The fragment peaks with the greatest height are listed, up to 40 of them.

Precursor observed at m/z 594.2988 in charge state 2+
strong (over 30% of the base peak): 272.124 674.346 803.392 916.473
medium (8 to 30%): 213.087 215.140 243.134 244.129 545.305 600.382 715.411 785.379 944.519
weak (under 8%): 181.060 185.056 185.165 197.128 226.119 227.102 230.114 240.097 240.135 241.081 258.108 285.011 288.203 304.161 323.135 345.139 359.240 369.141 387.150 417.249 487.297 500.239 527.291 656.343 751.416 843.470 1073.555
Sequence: DGVLEEQIER (confidence 0.99)
Elemental formula: C49H82N14O20
Calculated monoisotopic mass: 1186.5830 Da
Precursor mass error: +0.1 ppm
Bond coverage: 6 of 9
Protein match: Nuclear cap-binding protein subunit 1 (NCBP1, Q09161)
Protein positions: 685-694
Protein's organism: Homo sapiens
Order not fixed by the main ion series: D1-V3, E9-R10
What each peak is: 215.140 (int(LE-CO)) | 230.114 (int(EQ-CO)) | 240.097 (int(EQ-H2O)) | 243.134 (int(LE)) | 244.129 (a3) | 258.108 (int(EQ)) | 272.124 (b3) | 304.161 (y2) | 369.141 (int(EEQ-H2O)) | 387.150 (int(EEQ)) | 417.249 (y3) | 527.291 (y4-H2O) | 545.305 (y4) | 674.346 (y5) | 785.379 (y6-H2O) | 803.392 (y6) | 916.473 (y7)

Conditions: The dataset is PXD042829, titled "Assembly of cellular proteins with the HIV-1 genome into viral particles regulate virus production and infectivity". The sample originates from Homo sapiens. The sample: strain: SupT1; material: Flag immunoprecipitate from cell lysate. Cleavage enzyme: trypsin. The mass spectrometer was Q Exactive. Fragment m/z values are singly charged equivalents where a charge could be assigned, and as recorded otherwise.